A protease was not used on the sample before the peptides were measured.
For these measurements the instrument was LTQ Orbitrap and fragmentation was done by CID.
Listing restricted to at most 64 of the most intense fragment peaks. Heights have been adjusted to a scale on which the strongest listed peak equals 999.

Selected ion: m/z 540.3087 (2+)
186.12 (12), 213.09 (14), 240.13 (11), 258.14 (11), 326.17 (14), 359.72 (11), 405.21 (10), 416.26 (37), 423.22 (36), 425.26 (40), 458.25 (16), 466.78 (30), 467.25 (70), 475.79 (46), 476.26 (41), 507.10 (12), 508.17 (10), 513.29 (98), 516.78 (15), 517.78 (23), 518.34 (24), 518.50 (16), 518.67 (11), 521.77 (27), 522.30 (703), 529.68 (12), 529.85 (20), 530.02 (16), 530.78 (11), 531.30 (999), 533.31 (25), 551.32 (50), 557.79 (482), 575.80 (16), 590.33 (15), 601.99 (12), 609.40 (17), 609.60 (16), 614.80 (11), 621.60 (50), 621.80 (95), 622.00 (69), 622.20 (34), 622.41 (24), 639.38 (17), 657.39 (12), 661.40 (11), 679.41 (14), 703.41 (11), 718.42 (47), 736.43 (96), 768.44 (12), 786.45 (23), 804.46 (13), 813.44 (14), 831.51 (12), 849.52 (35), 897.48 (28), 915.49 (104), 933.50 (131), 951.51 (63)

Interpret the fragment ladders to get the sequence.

The 2+ precursor at m/z 540.3087 corresponds to a neutral mass of 1078.603 Da.

y ladder, starting at 19.018 for water plus a proton, read from the C-terminus:
y? 423.22: +404.20 = an open gap
y? 551.32: +128.10 = K
y? 679.41: +128.09 = K
y? 736.43: +57.02 = G
y? 849.52: +113.09 = L/I
Mass difference, last y ion to MH+: 230.09 = tentatively E + T, or M + V, order unknown

b ladder (N-terminus first), start = proton (1.007):
b? 657.39: +656.38 = an open gap
b? 804.46: +147.07 = F
b? 933.50: +129.04 = E
Taking water and the last b ion from MH+ leaves 128.10 = K

Putting the steps together: [gap 230.09]LGKKFEK. This is not a full sequence. Each L may be isoleucine.

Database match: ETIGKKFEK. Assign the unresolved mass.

ET weighs 230.090, for the gap of 230.09.
The peptide's calculated mass is 1078.602 Da.

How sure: high, 99%
Ion assignments:
mz,ion
531.30,p-18^2
933.50,b_8
915.49,b_8-18
736.43,y_6
467.25,b_8^2
551.32,y_4
718.42,y_6-18
475.79,y_8^2
425.26,y_7^2
416.26,y_7-18^2
423.22,y_3
849.52,y_7
466.78,y_8-18^2
533.31,y_4-18
786.45,b_7-18
639.38,b_6-18
458.25,b_8-18^2
679.41,y_5
326.17,b_3-18
213.09,b_2-18
804.46,b_7
831.51,y_7-18
186.12,internal GK
657.39,b_6
359.72,y_6-18^2
661.40,y_5-18
258.14,y_2-18
405.21,y_3-18